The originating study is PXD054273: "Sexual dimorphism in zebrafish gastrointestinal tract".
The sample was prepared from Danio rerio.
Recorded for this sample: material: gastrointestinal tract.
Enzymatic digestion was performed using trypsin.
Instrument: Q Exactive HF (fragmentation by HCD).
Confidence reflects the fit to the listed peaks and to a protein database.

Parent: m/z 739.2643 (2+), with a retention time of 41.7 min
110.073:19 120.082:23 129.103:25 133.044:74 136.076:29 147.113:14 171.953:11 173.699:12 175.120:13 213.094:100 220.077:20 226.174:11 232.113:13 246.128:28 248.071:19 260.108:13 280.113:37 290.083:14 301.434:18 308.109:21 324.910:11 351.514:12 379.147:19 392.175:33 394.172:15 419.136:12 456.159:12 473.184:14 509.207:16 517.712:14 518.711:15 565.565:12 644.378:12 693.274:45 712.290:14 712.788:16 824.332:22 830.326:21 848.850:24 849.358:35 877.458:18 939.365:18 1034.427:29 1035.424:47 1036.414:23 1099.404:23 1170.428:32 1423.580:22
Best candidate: C(+57.02)FAC(+57.02)DWEDC(+57.02)SK
Estimated probability: 0.99
Calculated monoisotopic mass: 1476.5108 Da | Error: +2.2 ppm
Fragment ions: a1 133.044 | a2 280.113 | y9 1170.428 | y1-H2O 129.103 | F immonium 120.082 | y6 824.332 | b2 308.109 | b3 379.147 | y7 939.365 | y4 509.207 | y1 147.113